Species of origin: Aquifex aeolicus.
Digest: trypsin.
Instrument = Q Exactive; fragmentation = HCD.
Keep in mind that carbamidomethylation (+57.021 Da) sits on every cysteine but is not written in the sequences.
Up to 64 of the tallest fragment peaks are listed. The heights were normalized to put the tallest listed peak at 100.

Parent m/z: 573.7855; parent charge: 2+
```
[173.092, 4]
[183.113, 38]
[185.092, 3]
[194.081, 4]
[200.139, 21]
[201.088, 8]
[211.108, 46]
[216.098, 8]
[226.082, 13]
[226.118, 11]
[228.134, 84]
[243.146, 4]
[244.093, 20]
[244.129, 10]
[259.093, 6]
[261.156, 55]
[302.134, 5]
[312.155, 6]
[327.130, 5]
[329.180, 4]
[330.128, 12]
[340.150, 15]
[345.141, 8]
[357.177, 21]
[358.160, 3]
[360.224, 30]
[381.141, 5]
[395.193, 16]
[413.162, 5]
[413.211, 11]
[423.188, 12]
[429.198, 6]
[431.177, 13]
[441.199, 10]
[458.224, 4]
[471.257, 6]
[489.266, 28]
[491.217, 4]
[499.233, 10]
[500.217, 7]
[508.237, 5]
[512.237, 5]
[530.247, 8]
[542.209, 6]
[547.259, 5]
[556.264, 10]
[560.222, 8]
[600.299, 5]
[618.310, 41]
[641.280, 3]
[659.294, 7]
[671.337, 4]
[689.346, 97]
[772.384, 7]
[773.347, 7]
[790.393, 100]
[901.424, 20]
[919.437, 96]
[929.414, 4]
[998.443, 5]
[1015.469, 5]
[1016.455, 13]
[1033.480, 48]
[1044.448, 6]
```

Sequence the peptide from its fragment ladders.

Neutral precursor mass: 1145.556 Da, from m/z 573.7855 at charge 2+.

y series read C-terminus first; origin at water plus a proton (19.018):
y2 261.156: +242.138 = a gap that could be E + L/I, or K + N
y3 360.224: +99.068 = V
y4 489.266: +129.042 = E
y5 618.310: +129.044 = E
y6 689.346: +71.036 = A
y7 790.393: +101.047 = T
y8 919.437: +129.044 = E
y9 1033.480: +114.043 = N
The whole peptide (MH+) lies 113.08 above the last y ion, matching L/I

b series, read from the N-terminus, starting from a proton (1.007):
b2 228.134: +227.127 = a gap that could be A + R, or L/I + N, or Q + V
b3 357.177: +129.043 = E
b4 458.224: +101.047 = T

Partial sequence: LNETAEEV<gap 242.138>. Leu and Ile weigh the same, so both are written L.

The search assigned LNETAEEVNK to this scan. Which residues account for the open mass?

The gap of 242.138 is NK, calculated 242.138.
Whole peptide: calculated 1145.556 Da, measured 1145.556.

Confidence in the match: 0.99
Fragment assignments:
790.393  y7
689.346  y6
919.437  y8
228.134  b2
261.156  y2
1033.480  y9
211.108  b2-NH3
618.310  y5
360.224  y3
489.266  y4
357.177  b3
200.139  a2
244.093  int. NE
901.424  y8-H2O
340.150  b3-NH3
431.177  int. ETAE
1016.455  y9-NH3
226.082  int. NE-H2O
330.128  int. AEE
441.199  b4-NH3
244.129  y2-NH3
216.098  int. NE-CO
345.141  int. NET
201.088  int. AE
772.384  y7-H2O
259.093  int. EE
471.257  y4-H2O
429.198  int. AEEV
508.237  y9-H2O 2+
512.237  b5-NH3
1015.469  y9-H2O
600.299  y5-H2O
327.130  int. NET-H2O
302.134  int. ETA
243.146  y2-H2O
173.092  int. TA
671.337  y6-H2O
329.180  a3
458.224  b4
358.160  int. EEV
641.280  b6-NH3